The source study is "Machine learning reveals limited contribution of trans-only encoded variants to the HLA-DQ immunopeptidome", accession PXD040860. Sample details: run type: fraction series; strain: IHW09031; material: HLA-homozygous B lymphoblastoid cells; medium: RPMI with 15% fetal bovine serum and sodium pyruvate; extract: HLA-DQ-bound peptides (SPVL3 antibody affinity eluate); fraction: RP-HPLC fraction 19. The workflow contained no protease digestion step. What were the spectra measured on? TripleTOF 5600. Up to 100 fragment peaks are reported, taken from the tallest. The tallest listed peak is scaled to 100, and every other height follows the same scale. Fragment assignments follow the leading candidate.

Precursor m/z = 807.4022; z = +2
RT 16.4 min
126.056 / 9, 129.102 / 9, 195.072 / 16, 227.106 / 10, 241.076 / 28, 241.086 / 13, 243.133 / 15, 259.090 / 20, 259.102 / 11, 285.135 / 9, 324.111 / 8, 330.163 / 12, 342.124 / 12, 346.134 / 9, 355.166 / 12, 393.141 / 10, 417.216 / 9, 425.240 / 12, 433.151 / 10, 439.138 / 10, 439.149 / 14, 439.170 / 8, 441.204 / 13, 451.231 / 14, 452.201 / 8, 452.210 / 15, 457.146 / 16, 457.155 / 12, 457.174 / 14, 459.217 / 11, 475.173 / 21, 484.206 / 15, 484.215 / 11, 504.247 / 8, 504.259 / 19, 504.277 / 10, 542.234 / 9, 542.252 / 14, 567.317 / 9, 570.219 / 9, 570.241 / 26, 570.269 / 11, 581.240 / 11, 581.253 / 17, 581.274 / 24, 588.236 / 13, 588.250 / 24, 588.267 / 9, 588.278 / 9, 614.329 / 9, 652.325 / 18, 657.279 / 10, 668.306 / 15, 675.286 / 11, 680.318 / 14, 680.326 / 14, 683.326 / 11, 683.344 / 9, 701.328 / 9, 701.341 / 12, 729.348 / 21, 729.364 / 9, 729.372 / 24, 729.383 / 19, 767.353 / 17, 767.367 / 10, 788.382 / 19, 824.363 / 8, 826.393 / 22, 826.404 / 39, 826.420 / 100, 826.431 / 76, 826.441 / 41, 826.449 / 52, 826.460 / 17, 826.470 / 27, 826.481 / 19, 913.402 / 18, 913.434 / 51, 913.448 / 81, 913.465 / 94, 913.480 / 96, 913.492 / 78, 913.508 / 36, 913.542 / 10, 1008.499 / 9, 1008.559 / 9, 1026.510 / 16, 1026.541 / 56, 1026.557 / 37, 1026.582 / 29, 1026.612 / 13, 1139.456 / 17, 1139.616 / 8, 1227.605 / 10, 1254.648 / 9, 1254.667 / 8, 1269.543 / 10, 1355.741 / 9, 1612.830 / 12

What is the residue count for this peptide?
Number of residues: 14.

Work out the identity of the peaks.
504.26: y4+
729.38: y6+
826.43: y7+
913.47: y8+
1026.54: y9+
1139.62: y10+
1254.67: y11+
1355.74: y12+
259.09: b2+
475.17: b4+
588.25: b5+
701.34: b6+
788.38: b7+
129.10: y1-H2O+
614.33: y5-H2O+
1008.56: y9-H2O+
241.09: b2-H2O+
342.12: b3-H2O+
457.16: b4-H2O+
570.24: b5-H2O+
683.33: b6-H2O+
330.16: internal-TDL
355.17: internal-PQE
452.21: internal-PPQE
459.22: internal-ETDL
484.21: internal-PQEE
581.25: internal-PPQEE
680.33: internal-PPQEEV

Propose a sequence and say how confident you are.
EETDLISPPQEEVK 0.99